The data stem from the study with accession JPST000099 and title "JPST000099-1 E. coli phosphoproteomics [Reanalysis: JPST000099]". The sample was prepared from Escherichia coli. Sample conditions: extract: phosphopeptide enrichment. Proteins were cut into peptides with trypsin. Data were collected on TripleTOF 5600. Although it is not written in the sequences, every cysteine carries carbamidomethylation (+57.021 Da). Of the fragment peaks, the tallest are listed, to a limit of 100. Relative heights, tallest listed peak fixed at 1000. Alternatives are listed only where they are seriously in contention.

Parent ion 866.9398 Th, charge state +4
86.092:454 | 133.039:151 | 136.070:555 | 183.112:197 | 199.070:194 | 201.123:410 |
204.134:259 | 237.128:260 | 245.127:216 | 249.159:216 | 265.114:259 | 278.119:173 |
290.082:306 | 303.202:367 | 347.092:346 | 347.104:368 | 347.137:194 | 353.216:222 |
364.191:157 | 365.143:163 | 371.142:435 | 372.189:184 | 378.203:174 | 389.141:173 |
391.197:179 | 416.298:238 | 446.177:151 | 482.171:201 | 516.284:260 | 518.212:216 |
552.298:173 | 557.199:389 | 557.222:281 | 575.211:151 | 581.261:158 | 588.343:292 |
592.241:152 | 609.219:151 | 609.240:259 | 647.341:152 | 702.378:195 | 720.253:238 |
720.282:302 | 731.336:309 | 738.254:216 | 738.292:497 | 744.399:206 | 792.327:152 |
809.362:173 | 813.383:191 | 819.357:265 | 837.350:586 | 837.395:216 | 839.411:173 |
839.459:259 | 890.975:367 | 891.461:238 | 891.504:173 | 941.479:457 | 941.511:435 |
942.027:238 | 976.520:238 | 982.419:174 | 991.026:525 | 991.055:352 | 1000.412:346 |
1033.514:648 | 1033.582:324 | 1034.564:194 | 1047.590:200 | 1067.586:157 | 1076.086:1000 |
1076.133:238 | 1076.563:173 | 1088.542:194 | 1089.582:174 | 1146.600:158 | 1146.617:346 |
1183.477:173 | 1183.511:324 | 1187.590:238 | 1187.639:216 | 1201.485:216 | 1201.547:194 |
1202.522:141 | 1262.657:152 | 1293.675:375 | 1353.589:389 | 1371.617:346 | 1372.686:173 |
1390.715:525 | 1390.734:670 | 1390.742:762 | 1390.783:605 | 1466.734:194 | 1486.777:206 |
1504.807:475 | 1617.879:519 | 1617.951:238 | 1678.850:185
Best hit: EVCEGYVYNSIGIVTYLNPFIGHHNGDIVGK
Conf.: 99%
Calculated mass: 3463.6871 Da
Explained intensity: 37%
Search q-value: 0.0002
Source protein: Aspartate ammonia-lyase (aspA, Q8XDS0)
Residues: 399-429
Species: Escherichia coli
Neutral mass: 3463.730 Da
Residues whose order the peaks leave open: E1-C3, E4-G5, Y6-V7, N9-S10, G12-I13, L17-N18, G22-H24, G26-I28, G30-K31
Peak labels: a2+ 201.12; y2+ 204.13; y3+ 303.20; internal CEG 347.10; b3-H2O+ 371.14; internal NSIG 372.19; internal TYL 378.20; b3+ 389.14; internal YLN 391.20; b5-H2O+ 557.20; b5+ 575.21; y6+ 588.34; y12++ 647.34; y7+ 702.38; b6-H2O+ 720.25; b7+ 837.35; y16++ 890.98; y17++ 941.48; y18++ 991.03; b8+ 1000.41; y10+ 1033.51; y20++ 1076.09; y11+ 1146.60; b10-H2O+ 1183.48; b10+ 1201.49; y12+ 1293.68; b12-H2O+ 1353.59; y13-H2O+ 1372.69; y13+ 1390.72; y14-H2O+ 1486.78; y15+ 1617.88